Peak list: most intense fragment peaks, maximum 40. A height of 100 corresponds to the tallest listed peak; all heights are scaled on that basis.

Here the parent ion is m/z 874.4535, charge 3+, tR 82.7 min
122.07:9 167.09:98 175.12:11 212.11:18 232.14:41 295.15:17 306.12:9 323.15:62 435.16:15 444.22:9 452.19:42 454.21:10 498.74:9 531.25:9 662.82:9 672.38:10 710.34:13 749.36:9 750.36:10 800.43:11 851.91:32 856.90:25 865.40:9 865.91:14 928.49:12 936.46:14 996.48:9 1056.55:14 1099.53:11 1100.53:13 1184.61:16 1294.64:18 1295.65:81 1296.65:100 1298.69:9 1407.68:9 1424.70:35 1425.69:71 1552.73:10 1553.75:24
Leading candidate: SSH[Carbamidomethyl]LEVSQASQLLQQQQQQQLR
Estimated confidence: 15%
Could also be: [Carbamidomethyl]-SSHLEVSQASQLLQQQQQQQLR (10%); SSHLE[Carbamidomethyl]VSQASQLLQQQQQQQLR (5%)
Same sequence; the site is what is uncertain.
Measured neutral mass: 2620.339 Da
What each peak is under the best match:
ion	m/z
y1	175.12
b9^2	498.74
b12^2	662.82
y5	672.38
b6	710.34
y6	800.43
y7	928.49
b9	996.48
y8	1056.55
y9	1184.61

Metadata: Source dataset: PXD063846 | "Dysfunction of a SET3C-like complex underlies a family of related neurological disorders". Species: Mus musculus. Sample details: strain: Flp-In T-REx 293; material: cells; genotype: TBLR1 knockout; treatment: bait: wild-type TBLR1-mCherry. The proteins had been digested by trypsin. Fragmentation technique: HCD.